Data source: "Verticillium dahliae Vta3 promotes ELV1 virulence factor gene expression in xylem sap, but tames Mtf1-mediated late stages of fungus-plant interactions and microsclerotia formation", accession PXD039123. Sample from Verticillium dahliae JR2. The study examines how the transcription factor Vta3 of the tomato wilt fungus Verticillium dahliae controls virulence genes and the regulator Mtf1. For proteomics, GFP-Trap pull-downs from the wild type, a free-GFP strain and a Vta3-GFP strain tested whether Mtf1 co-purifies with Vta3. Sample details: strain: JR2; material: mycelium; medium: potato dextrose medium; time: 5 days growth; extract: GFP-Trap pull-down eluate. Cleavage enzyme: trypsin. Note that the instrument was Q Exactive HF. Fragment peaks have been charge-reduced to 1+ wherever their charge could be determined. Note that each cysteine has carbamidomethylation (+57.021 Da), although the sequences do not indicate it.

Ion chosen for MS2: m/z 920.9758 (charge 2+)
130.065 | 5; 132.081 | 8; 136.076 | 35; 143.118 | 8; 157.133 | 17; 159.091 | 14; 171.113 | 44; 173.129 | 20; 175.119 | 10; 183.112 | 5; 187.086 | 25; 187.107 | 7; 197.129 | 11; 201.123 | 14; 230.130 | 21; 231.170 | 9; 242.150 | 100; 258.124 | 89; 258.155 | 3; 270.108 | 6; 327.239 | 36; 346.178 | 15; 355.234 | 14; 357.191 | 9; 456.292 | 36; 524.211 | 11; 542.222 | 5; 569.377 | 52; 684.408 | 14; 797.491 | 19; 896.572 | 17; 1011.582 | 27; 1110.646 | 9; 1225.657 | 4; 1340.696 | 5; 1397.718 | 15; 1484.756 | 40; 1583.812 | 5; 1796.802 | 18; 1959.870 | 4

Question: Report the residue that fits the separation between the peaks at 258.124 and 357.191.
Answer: Taking the difference yields 99.067, in agreement with valine (V), residue mass 99.068.

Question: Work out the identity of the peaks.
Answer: imm(W) (159.091), y1 (175.119), int(VS) (187.107), a2 (230.130), b2 (258.124), b3 (357.191), y4 (456.292), y5 (569.377), y6 (684.408), y7 (797.491), y8 (896.572), y9 (1011.582), y10 (1110.646), y11 (1225.657), y12 (1340.696), y13 (1397.718), y14 (1484.756), y15 (1583.812)

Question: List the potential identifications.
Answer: AWVSGDDVDVLDLPLAR - secure, 99%

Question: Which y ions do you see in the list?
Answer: y1, y4, y5, y6, y7, y8, y9, y10, y11, y12, y13, y14 and y15.

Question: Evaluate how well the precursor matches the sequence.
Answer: The expected m/z is 920.9756, making the error +0.2 ppm.

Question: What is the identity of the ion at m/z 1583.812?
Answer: The peak at m/z 1583.812 belongs to y15, i.e. the last 15 residues (VSGDDVDVLDLPLAR), charge 1+.

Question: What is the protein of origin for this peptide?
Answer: pyridoxal kinase (BJF96_g2206, A0A2J8CC21), residues 267 to 283.